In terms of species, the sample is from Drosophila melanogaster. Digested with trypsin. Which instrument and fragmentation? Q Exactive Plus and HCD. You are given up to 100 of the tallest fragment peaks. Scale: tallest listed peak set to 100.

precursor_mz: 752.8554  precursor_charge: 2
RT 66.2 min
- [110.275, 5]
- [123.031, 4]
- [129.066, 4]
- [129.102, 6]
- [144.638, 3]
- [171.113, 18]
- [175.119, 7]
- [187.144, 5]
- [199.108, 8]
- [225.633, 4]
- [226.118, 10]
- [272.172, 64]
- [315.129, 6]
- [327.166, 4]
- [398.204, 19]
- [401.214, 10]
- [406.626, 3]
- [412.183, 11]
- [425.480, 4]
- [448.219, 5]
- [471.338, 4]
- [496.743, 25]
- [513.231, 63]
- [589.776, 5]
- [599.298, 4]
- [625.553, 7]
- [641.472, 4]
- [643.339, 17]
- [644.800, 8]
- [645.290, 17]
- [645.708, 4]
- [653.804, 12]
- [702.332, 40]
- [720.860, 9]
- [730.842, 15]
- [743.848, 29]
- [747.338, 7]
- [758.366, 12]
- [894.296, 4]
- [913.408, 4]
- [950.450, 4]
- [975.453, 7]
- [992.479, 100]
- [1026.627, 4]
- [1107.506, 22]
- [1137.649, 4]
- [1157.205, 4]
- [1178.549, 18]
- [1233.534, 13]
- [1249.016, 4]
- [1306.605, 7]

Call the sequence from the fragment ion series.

The neutral mass of the precursor (m/z 752.8554, 2+) is 1503.696 Da.

The y ions, taken from the C-terminus, build up from water plus a proton (19.018):
y1 175.119: +156.101 = R
y2 272.172: +97.053 = P
y3 401.214: +129.042 = E
y5 643.339: +242.125 = possibly E + L/I, or K + N (order not shown)
y6 758.366: +115.027 = D
y8 992.479: +234.113 = possibly A + Y, or F + S, or H + P (order not shown)
y9 1107.506: +115.027 = D
y10 1178.549: +71.043 = A
y11 1306.605: +128.056 = Q
What is left from the last y ion to MH+: 198.10 = possibly P + T (order not shown)

From the N-terminus, the b series, with one proton (1.007) as its origin:
b2 199.108: +198.101 = possibly P + T (order not shown)
b3 327.166: +128.058 = Q
b4 398.204: +71.038 = A
b5 513.231: +115.027 = D
b7 747.338: +234.107 = possibly A + Y, or F + S, or H + P (order not shown)
b9 975.453: +228.115 = possibly D + L/I, or E + V (order not shown)
b11 1233.534: +258.081 = perhaps E + E
From the end of the b ladder to the whole peptide (MH+, less water): 253.16 = possibly P + R (order not shown)

Between the cleavages of b 975.453 and y 643.339, by the precursor mass: 113.08 = L/I
Between the cleavages of b 975.453 and y 401.214, by the precursor mass: 129.04 = E

These singly charged ions give only part of the sequence: {198.101}QAD{234.107}DLEEPR. Mass does not tell L from I, so L stands for either.

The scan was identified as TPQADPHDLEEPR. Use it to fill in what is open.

TP accounts for the 198.101 gap (calc. 198.100).
PH accounts for the 234.107 gap (calc. 234.112).
Peptide mass: 1503.695 Da (calculated).

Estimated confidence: 99%
Fragment assignments: 171.113: a2 | 175.119: y1 | 199.108: b2 | 226.118: PQ internal | 272.172: y2 | 315.129: QAD internal | 327.166: b3 | 398.204: b4 | 401.214: y3 | 412.183: PQAD internal | 448.219: y7²⁺ | 496.743: y8²⁺ | 513.231: b5 | 589.776: y10²⁺ | 643.339: y5 | 644.800: y11-H2O²⁺ | 645.290: y11-NH3²⁺ | 653.804: y11²⁺ | 702.332: y12²⁺ | 743.848: parent-H2O²⁺ | 747.338: b7 | 758.366: y6 | 975.453: b9 | 992.479: y8 | 1107.506: y9 | 1178.549: y10 | 1233.534: b11 | 1306.605: y11